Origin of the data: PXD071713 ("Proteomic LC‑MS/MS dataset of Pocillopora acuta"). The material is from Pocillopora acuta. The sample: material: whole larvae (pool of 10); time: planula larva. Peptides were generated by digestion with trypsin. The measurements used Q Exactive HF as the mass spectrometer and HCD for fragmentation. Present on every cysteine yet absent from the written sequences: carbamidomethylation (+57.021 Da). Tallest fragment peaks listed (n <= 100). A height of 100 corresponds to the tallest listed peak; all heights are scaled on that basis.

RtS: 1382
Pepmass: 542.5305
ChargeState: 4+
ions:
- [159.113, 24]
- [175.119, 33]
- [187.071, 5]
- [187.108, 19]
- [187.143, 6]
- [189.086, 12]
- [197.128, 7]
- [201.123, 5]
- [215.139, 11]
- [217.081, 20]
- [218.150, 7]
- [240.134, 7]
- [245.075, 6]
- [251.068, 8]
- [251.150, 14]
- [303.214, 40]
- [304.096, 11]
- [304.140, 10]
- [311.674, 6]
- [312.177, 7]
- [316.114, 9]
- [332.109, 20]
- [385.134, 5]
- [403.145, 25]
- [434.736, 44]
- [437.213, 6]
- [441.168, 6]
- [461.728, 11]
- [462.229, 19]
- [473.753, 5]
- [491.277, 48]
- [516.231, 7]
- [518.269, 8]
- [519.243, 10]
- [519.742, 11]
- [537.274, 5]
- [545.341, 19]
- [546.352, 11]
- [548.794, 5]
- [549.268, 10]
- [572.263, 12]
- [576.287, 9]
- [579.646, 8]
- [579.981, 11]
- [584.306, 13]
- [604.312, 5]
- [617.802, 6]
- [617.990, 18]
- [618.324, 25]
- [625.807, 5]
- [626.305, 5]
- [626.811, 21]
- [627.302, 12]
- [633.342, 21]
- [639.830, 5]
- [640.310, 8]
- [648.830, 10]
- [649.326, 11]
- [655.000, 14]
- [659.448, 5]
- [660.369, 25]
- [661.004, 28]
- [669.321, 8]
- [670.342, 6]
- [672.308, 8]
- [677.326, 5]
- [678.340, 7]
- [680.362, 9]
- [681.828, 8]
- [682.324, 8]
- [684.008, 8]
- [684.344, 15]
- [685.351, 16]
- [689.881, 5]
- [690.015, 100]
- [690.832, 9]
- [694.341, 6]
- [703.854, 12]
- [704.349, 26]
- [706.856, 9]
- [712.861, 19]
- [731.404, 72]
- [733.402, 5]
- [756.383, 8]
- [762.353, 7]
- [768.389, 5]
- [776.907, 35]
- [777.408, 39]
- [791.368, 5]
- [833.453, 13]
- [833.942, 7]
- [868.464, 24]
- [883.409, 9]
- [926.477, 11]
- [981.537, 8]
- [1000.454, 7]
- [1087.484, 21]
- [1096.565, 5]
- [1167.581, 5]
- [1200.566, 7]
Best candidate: VSEDAIKQEADLHADIEKR
Certainty: 99%
PTMs: none; Molecular formula: C91H151N27O34; Calculated monoisotopic mass: 2166.0917 Da; Mass error: +0.6 ppm; Backbone bonds with an ion: 17 of 18; Source protein: PPM-type phosphatase domain-containing protein (PMEA_00022607, A0AAU9XEV5); Position in protein: 301-319; Measured neutral mass: 2166.093 Da; Residues the ladder does not order: I16-E17
Assigned peaks:
mz,ion
690.015,y18^3
731.404,y6
491.277,y8^2
434.736,y7^2
303.214,y2
777.408,y13^2 M+1
776.907,y13^2
175.119,y1
661.004,y17^3
704.349,y12-17^2
403.145,internal SEDA
618.324,y16^3 M+1
660.369,y5
868.464,y7
159.113,a2
332.109,internal SED
217.081,internal SE
187.108,b2
545.341,y4
712.861,y12^2
617.990,y16^3
251.150,internal LH
584.306,y10^2
833.453,y14^2
189.086,internal SE-28
703.854,y12-18^2
926.477,y16^2
579.981,y15^3 M+1
649.326,y11^2 M+1
648.830,y11^2
316.114,internal EDA
518.269,y13^3
579.646,y15^3
245.075,internal ED
437.213,internal ADLH
1096.565,y9
768.389,y13-17^2
548.794,y9^2
187.071,internal DA
639.830,y11-18^2